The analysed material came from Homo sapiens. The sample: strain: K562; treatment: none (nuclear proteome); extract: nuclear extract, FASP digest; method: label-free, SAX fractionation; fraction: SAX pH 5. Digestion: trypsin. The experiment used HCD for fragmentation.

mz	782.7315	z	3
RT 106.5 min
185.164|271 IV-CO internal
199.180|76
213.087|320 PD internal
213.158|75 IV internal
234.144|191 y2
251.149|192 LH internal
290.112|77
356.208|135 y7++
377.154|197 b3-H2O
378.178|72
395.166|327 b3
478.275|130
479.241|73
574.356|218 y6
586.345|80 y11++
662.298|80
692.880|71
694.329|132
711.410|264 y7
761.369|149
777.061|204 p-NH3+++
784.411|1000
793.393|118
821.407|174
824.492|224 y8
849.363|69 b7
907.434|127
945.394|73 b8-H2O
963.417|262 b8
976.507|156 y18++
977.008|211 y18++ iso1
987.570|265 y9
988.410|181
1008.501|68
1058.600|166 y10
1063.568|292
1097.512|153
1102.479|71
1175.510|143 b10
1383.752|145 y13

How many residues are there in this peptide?
21 residues.

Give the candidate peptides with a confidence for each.
- EQHPDIENPDLAYLHAGIVSK, probability 99%

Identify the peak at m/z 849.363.
At m/z 849.363 the ion is b7, which denotes the first 7 residues (EQHPDIE), charge 1+.

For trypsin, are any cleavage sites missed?
None present.

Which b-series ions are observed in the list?
b3, b7, b8 and b10.

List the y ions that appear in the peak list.
y2, y6, y7, y8, y9, y10, y11, y13 and y18.